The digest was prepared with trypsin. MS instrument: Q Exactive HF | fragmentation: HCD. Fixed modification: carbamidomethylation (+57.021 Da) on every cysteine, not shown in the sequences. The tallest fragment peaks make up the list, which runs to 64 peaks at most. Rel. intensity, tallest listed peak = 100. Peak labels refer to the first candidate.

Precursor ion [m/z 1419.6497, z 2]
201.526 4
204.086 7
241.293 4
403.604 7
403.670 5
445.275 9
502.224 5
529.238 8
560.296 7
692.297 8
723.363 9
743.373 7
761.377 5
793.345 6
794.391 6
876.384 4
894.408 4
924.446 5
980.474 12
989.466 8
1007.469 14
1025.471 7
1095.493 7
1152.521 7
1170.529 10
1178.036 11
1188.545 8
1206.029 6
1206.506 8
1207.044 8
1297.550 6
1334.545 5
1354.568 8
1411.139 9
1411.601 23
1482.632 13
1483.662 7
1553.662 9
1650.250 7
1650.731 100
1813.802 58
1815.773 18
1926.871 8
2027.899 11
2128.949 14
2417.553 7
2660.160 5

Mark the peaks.
445.275 y4, 560.296 y5 +D, 723.363 y6 +Y, 794.391 y7 +A, 980.474 y8 +W, 1095.493 y9 +D, 1297.550 y11 +SD, 1354.568 y12 +G, 1411.601 y13 +G, 1482.632 y14 +A, 1553.662 y15 +A, 1650.731 y16 +P, 1813.802 y17 +Y, 1926.871 y18 +I, 2027.899 y19 +T, 2128.949 y20 +T, 1206.029 y24++, 1025.471 b10, 1188.545 b11 +Y, 692.297 b7-H2O, 793.345 b8-H2O, 894.408 b9-H2O, 1007.469 b10-H2O, 1170.529 b11-H2O, 1411.139 prec-NH3++

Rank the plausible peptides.
YTYGPGATTIYPAAGGSDDWAYDQGIK [high]

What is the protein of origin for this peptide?
Carboxypeptidase B (Cpb1, B2RS76, Mus musculus), residues 344 to 370.

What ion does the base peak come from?
m/z 1650.731 = y16; the last 16 residues (PAAGGSDDWAYDQGIK), charge 1+.

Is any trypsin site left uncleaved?
Missed sites: 0.